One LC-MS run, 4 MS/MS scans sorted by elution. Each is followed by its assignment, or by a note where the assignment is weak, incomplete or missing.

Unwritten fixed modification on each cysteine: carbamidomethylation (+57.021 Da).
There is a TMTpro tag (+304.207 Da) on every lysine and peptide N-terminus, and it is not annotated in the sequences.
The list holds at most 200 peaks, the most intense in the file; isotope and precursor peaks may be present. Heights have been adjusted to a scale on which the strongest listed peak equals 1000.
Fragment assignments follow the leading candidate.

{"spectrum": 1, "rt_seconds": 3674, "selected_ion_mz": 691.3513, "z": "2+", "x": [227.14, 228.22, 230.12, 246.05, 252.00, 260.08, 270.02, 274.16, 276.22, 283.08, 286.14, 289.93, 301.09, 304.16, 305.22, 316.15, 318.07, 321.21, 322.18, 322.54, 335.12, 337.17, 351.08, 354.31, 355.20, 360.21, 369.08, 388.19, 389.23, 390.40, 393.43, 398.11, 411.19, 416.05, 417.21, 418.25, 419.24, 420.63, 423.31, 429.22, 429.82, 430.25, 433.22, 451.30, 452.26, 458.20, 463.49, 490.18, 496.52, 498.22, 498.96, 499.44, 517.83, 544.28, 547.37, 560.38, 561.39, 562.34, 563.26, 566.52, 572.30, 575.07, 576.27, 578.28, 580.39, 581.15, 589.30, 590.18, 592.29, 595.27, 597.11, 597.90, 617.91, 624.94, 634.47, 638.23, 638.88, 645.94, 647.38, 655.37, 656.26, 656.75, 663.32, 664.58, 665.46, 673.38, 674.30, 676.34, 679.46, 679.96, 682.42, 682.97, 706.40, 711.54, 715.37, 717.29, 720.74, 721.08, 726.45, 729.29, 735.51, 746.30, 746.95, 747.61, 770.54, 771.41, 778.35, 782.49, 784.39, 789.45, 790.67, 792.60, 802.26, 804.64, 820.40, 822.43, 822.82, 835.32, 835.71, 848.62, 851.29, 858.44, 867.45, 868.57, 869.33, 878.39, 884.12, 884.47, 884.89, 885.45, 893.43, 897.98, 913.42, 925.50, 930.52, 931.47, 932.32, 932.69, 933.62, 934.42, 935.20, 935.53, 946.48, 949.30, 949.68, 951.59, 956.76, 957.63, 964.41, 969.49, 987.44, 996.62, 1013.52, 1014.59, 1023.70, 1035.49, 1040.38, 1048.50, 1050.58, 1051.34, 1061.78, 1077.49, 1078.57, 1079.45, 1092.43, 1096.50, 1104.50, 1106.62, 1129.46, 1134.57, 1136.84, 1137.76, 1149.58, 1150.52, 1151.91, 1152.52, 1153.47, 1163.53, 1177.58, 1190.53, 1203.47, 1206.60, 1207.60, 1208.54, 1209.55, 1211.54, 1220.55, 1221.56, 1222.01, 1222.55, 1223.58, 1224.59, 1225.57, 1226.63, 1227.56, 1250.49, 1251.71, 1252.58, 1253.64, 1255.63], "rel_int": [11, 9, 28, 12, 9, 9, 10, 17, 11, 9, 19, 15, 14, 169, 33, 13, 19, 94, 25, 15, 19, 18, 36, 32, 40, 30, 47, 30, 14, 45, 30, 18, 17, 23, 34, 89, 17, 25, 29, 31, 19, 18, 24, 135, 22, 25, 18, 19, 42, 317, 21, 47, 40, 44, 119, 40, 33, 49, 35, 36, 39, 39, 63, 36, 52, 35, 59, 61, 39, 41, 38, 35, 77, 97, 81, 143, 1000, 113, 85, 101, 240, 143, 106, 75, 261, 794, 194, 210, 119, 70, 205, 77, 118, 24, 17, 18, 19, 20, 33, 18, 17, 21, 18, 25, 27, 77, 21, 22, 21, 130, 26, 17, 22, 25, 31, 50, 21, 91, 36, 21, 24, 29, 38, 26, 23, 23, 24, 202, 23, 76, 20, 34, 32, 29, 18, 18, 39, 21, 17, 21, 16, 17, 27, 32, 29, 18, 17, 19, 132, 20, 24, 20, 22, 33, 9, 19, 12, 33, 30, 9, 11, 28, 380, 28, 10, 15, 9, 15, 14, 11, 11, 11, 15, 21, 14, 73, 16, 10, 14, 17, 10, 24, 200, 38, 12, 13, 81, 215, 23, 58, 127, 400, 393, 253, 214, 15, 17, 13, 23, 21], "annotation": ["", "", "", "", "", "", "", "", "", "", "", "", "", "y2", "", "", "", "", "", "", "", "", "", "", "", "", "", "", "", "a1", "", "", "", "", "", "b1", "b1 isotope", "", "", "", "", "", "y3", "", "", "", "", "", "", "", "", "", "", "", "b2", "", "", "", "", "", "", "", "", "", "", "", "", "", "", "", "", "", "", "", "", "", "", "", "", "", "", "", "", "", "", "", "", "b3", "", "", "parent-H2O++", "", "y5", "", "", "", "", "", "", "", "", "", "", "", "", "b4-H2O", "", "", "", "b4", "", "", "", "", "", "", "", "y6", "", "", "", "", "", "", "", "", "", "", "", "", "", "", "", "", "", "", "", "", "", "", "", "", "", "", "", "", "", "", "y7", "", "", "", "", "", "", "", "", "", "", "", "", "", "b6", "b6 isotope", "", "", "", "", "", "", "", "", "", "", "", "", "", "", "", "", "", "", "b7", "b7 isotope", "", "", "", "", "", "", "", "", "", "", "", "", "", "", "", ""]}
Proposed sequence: LEELCEER (confidence 99%)
From protein: DUF3109 family protein (KY5_4512c, A0A291QCL1); Position in protein: 254-261; Taxon: Streptomyces formicae; Order not fixed by the main ion series: none

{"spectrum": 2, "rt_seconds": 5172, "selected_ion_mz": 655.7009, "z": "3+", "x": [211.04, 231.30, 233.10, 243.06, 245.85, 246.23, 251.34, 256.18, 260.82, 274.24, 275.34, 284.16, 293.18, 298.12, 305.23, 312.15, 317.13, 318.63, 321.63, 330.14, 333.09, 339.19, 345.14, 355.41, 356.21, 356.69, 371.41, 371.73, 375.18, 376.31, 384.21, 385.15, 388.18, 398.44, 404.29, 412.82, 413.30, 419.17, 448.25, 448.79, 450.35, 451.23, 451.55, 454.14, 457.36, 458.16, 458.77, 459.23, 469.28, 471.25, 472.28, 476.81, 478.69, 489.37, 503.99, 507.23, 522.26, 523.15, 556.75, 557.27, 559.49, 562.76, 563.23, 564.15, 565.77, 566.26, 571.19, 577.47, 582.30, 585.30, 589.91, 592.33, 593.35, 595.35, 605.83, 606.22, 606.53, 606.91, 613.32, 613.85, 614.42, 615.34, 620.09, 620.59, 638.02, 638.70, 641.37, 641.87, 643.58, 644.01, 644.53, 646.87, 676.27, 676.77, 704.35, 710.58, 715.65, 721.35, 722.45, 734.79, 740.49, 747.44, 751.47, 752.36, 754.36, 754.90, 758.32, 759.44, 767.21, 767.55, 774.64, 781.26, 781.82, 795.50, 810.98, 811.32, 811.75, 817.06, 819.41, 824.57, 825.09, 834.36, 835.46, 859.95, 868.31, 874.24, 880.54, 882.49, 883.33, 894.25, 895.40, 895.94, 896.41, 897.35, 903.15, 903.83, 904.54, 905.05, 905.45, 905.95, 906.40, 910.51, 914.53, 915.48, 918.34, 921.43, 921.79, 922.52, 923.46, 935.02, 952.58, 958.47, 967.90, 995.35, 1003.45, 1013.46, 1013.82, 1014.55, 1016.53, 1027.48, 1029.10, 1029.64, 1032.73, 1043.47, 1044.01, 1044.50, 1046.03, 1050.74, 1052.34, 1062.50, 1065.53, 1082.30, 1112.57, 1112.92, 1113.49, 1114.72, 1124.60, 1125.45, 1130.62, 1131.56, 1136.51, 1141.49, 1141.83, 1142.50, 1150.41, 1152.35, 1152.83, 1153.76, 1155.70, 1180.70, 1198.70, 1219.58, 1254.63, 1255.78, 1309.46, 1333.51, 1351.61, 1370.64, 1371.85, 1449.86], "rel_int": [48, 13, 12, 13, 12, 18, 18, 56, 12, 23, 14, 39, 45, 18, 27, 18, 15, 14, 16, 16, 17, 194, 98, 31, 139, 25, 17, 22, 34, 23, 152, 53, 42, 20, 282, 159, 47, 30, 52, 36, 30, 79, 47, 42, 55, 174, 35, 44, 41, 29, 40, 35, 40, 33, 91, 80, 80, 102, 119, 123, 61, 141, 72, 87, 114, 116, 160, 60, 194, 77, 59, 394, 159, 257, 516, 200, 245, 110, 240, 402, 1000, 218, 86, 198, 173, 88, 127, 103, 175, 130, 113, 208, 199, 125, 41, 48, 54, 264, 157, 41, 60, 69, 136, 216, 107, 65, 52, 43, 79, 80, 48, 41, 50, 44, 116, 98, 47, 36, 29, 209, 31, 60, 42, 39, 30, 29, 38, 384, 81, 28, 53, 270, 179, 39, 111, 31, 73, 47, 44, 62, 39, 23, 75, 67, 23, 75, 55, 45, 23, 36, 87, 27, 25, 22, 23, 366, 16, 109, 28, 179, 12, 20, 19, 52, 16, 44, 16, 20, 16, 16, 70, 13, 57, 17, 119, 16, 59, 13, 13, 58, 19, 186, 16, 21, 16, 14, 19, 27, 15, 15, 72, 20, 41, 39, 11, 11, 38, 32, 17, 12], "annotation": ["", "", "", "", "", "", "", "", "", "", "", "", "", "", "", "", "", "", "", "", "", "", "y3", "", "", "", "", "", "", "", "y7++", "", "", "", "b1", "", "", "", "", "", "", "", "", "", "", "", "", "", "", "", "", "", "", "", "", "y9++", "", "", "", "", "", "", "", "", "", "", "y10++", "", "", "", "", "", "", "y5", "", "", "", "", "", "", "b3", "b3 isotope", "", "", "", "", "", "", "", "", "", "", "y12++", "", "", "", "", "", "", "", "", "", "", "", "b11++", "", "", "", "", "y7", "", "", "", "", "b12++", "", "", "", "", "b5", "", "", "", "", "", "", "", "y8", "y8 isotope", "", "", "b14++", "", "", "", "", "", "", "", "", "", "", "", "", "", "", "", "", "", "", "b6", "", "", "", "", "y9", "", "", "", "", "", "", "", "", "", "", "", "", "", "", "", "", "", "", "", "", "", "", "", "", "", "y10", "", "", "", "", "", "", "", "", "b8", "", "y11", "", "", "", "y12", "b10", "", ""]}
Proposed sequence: VPLPLQMDGDHLGLR (confidence 99%)
From protein: Transcription regulator [contains diacylglycerol kinase catalytic domain] (KY5_5369c, A0A291QFT3); Position in protein: 292-306; Taxon: Streptomyces formicae; Order not fixed by the main ion series: P2-L3, G9-D10, G13-L14

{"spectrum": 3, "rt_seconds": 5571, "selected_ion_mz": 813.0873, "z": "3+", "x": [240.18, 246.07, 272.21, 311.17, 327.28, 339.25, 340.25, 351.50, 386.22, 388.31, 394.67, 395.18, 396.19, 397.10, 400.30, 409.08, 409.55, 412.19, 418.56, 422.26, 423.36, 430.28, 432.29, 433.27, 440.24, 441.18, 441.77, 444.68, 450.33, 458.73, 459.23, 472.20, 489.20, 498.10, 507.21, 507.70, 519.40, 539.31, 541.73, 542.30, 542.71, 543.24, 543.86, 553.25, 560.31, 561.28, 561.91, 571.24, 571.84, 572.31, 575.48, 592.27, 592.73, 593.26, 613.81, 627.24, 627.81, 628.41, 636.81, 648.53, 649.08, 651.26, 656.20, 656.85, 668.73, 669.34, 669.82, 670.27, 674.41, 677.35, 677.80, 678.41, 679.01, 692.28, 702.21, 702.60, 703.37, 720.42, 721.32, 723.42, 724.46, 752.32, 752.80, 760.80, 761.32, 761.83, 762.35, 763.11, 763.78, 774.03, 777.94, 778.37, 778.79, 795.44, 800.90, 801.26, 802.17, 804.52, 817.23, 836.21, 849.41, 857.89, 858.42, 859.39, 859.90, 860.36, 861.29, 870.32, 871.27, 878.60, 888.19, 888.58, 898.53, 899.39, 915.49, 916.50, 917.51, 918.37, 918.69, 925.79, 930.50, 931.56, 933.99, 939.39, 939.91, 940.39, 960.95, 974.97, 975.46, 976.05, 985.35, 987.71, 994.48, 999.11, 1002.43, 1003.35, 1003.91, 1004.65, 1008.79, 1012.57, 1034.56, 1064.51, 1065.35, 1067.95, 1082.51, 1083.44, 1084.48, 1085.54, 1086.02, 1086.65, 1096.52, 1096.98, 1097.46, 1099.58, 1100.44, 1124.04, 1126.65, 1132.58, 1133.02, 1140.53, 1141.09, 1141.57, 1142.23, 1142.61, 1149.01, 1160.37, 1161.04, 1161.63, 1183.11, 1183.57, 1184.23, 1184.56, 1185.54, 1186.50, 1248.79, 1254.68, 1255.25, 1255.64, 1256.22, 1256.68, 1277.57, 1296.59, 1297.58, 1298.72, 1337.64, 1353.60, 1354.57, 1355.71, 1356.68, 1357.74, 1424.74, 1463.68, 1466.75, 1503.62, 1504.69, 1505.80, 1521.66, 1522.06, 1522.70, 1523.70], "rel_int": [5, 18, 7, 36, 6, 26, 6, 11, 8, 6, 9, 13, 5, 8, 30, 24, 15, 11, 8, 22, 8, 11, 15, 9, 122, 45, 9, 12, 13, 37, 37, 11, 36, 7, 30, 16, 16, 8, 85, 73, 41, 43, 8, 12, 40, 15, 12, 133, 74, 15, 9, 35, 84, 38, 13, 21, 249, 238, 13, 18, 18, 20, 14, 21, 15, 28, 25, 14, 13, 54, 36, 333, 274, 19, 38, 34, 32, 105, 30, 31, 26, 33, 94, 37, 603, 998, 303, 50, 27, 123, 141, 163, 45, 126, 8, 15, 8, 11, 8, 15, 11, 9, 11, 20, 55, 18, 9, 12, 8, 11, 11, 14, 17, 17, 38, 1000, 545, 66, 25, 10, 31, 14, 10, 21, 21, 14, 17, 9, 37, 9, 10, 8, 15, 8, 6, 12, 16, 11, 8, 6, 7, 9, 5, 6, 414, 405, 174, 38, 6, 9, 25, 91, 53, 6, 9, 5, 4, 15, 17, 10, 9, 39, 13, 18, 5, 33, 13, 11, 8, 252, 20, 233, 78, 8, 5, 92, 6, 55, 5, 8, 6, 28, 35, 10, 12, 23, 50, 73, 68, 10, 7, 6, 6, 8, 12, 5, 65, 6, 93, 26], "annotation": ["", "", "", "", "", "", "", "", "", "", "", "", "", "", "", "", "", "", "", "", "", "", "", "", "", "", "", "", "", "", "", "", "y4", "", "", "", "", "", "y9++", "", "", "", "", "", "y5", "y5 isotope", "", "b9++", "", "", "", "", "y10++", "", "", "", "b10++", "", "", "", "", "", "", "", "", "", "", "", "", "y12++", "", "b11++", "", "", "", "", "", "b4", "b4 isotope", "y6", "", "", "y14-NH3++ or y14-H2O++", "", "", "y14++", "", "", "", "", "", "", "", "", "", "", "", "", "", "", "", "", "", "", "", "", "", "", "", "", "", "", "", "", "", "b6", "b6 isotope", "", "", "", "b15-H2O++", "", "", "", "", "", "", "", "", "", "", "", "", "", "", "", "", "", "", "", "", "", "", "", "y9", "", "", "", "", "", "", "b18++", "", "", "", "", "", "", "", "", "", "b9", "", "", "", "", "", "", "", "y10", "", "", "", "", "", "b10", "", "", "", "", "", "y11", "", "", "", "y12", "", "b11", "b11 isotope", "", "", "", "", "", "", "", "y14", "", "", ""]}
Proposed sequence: VDNSPVPAGITPDFYAGWAR (confidence 99%)
From protein: Flagellar hook-length control protein FliK (KY5_7610, A0A291QM47); Position in protein: 80-99; Taxon: Streptomyces formicae; Order not fixed by the main ion series: V1-S4, P5-V6, P7-A8, P12-F14, G17-W18, A19-R20

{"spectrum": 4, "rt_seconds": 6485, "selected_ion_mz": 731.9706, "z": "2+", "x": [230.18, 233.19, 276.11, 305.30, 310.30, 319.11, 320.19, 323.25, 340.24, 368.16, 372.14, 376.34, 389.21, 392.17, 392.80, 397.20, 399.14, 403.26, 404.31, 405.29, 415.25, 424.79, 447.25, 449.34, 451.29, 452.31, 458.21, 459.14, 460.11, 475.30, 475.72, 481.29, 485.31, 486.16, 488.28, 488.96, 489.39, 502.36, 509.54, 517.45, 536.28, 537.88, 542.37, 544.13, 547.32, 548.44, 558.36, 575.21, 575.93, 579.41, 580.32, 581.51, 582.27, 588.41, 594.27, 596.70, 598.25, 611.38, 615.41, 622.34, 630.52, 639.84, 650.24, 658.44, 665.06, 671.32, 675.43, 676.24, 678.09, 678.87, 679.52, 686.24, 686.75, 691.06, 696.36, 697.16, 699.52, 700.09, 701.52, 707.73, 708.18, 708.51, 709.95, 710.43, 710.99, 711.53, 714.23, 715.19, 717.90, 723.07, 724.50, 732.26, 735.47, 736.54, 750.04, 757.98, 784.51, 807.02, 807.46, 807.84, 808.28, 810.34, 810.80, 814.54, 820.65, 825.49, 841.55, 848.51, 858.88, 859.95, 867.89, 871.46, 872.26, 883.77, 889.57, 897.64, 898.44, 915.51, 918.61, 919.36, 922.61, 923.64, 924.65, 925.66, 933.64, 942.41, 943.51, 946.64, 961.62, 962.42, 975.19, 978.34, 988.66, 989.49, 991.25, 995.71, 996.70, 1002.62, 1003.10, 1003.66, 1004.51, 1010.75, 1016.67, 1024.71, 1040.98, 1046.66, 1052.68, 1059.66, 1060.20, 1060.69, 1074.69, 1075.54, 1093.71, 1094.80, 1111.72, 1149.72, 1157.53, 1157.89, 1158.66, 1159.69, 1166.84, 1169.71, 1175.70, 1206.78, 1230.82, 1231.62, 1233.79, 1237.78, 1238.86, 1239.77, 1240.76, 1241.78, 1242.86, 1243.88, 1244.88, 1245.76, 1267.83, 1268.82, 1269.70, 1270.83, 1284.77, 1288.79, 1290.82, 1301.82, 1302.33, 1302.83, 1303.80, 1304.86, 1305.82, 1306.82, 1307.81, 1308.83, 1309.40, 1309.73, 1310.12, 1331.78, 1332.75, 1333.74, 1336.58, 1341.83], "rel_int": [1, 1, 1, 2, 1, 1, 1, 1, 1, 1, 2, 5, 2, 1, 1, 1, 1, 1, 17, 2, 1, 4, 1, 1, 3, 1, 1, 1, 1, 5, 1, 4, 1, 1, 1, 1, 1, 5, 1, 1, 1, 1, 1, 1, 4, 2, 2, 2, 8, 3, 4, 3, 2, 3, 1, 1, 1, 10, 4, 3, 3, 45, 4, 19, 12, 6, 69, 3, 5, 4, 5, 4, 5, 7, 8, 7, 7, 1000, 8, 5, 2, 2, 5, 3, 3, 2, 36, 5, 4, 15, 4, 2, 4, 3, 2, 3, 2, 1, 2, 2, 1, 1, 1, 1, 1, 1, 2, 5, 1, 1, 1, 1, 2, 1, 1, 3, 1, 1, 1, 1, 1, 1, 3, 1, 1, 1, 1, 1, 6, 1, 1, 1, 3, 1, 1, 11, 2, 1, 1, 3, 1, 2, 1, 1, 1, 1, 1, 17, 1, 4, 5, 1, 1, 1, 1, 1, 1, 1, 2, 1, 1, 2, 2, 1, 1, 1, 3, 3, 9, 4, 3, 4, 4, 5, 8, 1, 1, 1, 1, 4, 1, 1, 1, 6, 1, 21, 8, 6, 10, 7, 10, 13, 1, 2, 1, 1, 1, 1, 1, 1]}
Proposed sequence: VAM[+15.9949]LLLLTLR (confidence 60%) / another sequence or form (confidence 40%)

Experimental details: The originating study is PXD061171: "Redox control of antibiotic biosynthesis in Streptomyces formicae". Species: Streptomyces formicae. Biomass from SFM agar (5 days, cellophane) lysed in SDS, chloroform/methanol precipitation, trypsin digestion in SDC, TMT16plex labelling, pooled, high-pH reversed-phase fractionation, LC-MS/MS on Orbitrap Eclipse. Conditions of this sample: material: whole-cell biomass; medium: SFM agar; time: 5 days growth. The protease used was trypsin. These are CID spectra acquired on Orbitrap Eclipse. Fragment masses are of low resolution, good to about 0.5 m/z.